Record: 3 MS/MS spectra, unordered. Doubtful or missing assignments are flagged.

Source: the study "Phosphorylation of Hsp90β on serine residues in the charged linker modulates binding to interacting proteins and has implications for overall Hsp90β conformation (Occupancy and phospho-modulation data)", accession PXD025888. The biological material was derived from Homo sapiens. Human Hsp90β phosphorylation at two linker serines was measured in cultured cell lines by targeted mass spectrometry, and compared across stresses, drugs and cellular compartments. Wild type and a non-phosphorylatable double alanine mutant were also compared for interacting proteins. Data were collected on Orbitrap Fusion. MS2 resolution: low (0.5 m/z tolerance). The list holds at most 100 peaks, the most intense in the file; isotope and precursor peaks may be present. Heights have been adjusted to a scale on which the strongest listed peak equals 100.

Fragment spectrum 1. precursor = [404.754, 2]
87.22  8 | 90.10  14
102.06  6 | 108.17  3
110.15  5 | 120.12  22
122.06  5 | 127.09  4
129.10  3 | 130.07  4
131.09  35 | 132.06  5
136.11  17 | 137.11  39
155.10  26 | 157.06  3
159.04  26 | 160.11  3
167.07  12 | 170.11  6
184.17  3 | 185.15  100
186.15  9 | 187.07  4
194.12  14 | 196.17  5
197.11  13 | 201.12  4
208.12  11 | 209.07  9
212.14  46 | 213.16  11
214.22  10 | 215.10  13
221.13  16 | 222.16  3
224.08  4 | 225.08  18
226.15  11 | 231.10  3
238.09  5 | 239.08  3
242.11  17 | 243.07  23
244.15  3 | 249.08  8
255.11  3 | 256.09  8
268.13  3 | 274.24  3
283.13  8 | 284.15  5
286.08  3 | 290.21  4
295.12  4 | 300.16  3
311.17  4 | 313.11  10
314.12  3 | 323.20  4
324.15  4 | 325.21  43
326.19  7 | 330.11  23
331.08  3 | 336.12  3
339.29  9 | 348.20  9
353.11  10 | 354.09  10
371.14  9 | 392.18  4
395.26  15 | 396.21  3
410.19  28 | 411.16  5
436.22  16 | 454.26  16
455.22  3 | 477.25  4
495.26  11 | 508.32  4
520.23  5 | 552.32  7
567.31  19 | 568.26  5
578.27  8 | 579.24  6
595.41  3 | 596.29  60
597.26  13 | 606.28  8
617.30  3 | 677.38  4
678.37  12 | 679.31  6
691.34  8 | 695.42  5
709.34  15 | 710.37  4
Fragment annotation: 155.10 y(1), 212.14 y(2), 325.21 y(3), 454.26 y(4), 567.31 y(5), 695.42 y(6), 348.20 y(6)(2+), 242.11 b(2), 137.11 y(1)-H2O, 194.12 y(2)-H2O, 436.22 y(4)-H2O, 677.38 y(6)-H2O, 678.37 y(6)-NH3, 224.08 b(2)-H2O, 225.08 b(2)-NH3, 455.22 y(4) iso1, 568.26 y(5) iso1, 679.31 y(6)-NH3 iso1
Likeliest peptide: LQIEIGK(+8.01)
P(correct): 0.50
Close rivals: LQIELGK(+8.01) [0.50]
Mass alone cannot separate the I and L versions.

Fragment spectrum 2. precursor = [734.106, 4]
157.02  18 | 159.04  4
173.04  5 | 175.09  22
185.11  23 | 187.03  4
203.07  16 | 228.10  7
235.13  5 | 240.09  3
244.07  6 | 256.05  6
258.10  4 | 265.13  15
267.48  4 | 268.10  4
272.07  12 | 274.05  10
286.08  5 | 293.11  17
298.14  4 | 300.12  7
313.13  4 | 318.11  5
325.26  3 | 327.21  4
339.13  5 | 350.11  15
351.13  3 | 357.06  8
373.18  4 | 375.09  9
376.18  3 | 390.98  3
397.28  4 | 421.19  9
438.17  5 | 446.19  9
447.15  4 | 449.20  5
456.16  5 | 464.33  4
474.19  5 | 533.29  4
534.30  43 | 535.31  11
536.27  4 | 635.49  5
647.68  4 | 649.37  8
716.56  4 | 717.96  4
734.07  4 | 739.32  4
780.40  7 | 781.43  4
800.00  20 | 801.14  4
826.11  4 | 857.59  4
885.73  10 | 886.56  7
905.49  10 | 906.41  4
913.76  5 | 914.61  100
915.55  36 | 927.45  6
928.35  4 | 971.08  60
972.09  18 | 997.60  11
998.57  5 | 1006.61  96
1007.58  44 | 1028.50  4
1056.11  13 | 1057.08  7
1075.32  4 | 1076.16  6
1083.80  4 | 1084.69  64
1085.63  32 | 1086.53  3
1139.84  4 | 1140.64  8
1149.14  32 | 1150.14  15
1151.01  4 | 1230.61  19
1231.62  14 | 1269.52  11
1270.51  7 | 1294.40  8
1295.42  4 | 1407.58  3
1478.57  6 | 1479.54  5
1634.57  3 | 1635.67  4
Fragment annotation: 185.11 y(1), 298.14 y(2), 397.28 y(3), 534.30 y(4), 649.37 y(5), 780.40 y(6), 927.45 y(7), 1028.50 y(8), 1269.52 y(11), 800.00 y(13)(2+), 857.59 y(14)(2+), 885.73 y(15)(2+), 914.61 y(16)(2+), 971.08 y(17)(2+), 1006.61 y(18)(2+), 1056.11 y(19)(2+), 1084.69 y(20)(2+), 1149.14 y(21)(2+), 1230.61 y(22)(2+), 203.07 b(2), 318.11 b(3), 375.09 b(4), 474.19 b(5), 997.60 y(18)-H2O(2+), 300.12 b(3)-H2O, 357.06 b(4)-H2O, 456.16 b(5)-H2O, 175.09 a(2), 446.19 a(5), 535.31 y(4) iso1, 781.43 y(6) iso1, 928.35 y(7) iso1, 1270.51 y(11) iso1
Likeliest peptide: TTDGVYEGVAIGGDR(+10.01)YPGSTFMDHVLR(+10.01)
P(correct): 0.99
Mods: a heavy SILAC label on R15 and a heavy SILAC label on R27
Theoretical neutral mass: 2932.3928 Da
Bond coverage: 22 of 26
Organism: Homo sapiens
Order not shown by the fragments: R15-Y16, P17-S19

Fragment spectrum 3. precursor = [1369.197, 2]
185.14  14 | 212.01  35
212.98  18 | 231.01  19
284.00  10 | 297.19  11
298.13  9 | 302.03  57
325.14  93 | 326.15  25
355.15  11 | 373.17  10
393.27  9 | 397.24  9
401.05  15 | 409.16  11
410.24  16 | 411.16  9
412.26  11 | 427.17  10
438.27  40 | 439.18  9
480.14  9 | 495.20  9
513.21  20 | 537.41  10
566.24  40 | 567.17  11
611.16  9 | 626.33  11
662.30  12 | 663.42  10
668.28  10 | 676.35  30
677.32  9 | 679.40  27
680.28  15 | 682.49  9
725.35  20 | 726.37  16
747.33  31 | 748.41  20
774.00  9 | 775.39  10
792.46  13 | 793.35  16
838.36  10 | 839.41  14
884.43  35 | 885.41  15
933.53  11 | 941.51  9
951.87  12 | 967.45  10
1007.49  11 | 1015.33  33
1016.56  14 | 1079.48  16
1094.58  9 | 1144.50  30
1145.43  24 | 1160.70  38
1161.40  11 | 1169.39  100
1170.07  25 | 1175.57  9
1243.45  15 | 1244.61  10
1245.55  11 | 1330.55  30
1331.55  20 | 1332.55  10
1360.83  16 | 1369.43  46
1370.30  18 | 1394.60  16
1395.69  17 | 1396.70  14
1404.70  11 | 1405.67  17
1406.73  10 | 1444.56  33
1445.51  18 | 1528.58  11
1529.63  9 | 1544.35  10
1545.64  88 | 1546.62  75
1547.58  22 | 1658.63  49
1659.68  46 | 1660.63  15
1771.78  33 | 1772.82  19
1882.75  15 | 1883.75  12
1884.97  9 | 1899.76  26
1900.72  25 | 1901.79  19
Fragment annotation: 185.14 y(1), 412.26 y(3), 513.21 y(4), 676.35 y(5), 747.33 y(6), 884.43 y(7), 1015.33 y(8), 1144.50 y(9), 1243.45 y(10), 1330.55 y(11), 1444.56 y(12), 1545.64 y(13), 1658.63 y(14), 1771.78 y(15), 1899.76 y(16), 1169.39 y(20)(2+), 231.01 b(2), 302.03 b(3), 401.05 b(4), 725.35 b(7), 838.36 b(8), 1079.48 b(10), 495.20 y(4)-H2O, 1528.58 y(13)-NH3, 284.00 b(3)-H2O, 480.14 b(5)-H2O, 1175.57 b(11)-NH3, 373.17 a(4), 677.32 y(5) iso1, 885.41 y(7) iso1, 1145.43 y(9) iso1, 1244.61 y(10) iso1, 1331.55 y(11) iso1, 1445.51 y(12) iso1, 1529.63 y(13)-NH3 iso1, 1546.62 y(13) iso1, 1659.68 y(14) iso1, 1772.82 y(15) iso1, 1900.72 y(16) iso1
Likeliest peptide: DDAVPNLIQLITNSVEMHAYTVQR(+10.01)
P(correct): 0.99
Mods: a heavy SILAC label on R24
Theoretical neutral mass: 2736.3780 Da
Bond coverage: 19 of 23
Organism: Homo sapiens
Order not shown by the fragments: P5-L7, V22-Q23